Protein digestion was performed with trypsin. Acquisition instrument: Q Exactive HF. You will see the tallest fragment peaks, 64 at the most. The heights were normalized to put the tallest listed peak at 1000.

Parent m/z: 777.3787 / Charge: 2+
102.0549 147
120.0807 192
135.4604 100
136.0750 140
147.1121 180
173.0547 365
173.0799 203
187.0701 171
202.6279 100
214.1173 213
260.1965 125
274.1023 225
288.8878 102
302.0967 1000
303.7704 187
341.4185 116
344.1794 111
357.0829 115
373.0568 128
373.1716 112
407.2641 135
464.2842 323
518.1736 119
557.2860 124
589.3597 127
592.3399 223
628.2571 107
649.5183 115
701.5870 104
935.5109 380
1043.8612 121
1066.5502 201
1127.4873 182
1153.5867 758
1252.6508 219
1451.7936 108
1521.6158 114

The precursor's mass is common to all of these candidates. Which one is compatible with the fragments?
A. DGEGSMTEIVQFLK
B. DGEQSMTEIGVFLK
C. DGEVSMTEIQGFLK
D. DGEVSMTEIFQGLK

Option C: DGEVSMTEIQGFLK.

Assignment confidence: very high
Peaks accounted for:
- y1, 147.1121
- y2, 260.1965
- y3, 407.2641
- y4, 464.2842
- y5, 592.3399
- y8, 935.5109
- y9, 1066.5502
- y10, 1153.5867
- y11, 1252.6508
- b2, 173.0547
- b3, 302.0967
- a3, 274.1023
- internal-GE, 187.0701
- internal-TEI, 344.1794
- internal-GEVS, 373.1716
- imm E, 102.0549
- imm F, 120.0807